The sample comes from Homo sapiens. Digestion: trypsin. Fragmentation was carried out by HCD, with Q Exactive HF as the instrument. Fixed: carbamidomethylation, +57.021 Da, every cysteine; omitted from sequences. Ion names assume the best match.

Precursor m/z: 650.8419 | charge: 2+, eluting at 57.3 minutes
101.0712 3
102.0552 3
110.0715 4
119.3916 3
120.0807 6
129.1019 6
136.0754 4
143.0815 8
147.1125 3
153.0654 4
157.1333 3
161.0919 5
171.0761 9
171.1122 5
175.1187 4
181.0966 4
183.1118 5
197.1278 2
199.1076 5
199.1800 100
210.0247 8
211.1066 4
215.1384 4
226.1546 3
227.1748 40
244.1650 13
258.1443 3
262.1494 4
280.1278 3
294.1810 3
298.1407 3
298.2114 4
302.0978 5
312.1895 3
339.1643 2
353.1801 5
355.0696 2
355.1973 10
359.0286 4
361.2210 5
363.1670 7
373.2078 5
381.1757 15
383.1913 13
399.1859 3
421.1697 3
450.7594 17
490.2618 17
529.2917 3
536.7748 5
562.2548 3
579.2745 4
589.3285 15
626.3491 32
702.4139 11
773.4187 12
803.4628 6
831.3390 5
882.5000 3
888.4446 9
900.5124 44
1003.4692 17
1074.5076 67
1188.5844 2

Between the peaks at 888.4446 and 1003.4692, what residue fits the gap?
Observed 115.0246, residue mass 115.0269, matched to aspartate (D).

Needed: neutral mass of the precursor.
Result 1299.669 Da; calc: (m/z − 1.00728) × 2.

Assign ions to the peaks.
{"147.1125": "y1", "244.1650": "y2", "373.2078": "y3", "529.2917": "y5", "626.3491": "y6", "773.4187": "y7", "888.4446": "y8", "1003.4692": "y9", "1074.5076": "y10", "227.1748": "b2", "298.2114": "b3", "129.1019": "y1-H2O", "226.1546": "y2-H2O", "355.1973": "y3-H2O", "199.1800": "a2", "302.0978": "int. ADD", "383.1913": "int. PGVE", "102.0552": "imm. E", "120.0807": "imm. F"}

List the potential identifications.
LIADDFPGVEPK
Assignment confidence: 0.99

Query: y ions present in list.
y1, y2, y3, y5, y6, y7, y8, y9 and y10.